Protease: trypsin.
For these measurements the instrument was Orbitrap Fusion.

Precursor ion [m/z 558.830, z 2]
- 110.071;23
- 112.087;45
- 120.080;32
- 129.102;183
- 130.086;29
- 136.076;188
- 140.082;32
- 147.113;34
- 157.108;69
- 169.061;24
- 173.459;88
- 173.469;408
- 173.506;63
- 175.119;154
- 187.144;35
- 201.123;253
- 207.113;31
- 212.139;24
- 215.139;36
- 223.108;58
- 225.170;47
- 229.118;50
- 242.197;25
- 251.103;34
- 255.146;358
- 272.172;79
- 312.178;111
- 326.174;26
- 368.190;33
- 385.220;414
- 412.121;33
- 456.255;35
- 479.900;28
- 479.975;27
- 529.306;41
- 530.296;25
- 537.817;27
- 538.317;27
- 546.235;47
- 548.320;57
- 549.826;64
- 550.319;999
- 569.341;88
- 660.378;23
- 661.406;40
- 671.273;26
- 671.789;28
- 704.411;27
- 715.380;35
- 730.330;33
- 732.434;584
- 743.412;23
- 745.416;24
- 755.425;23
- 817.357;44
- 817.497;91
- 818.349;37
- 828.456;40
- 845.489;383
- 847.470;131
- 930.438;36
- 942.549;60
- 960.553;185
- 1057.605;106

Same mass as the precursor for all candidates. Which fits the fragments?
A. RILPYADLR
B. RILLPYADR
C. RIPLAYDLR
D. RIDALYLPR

Answer: D (RIDALYLPR). Matched fragment ions of the b and y series: 4 for A, 4 for B, 4 for C and 12 for D.

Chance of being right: 99%
Ions assigned: 112.087 is immonium R-NH3, 136.076 is immonium Y, 157.108 is y1-H2O, 175.119 is y1, 201.123 is ID-CO internal, 229.118 is ID internal, 242.197 is a2, 255.146 is y2-NH3, 272.172 is y2, 368.190 is b3-NH3, 385.220 is b3, 456.255 is b4, 548.320 is y4, 549.826 is p-H2O^2, 550.319 is p-NH3^2, 569.341 is b5, 661.406 is y5, 715.380 is b6-NH3, 732.434 is y6, 817.497 is a7, 828.456 is b7-NH3, 845.489 is b7, 847.470 is y7, 942.549 is b8, 960.553 is y8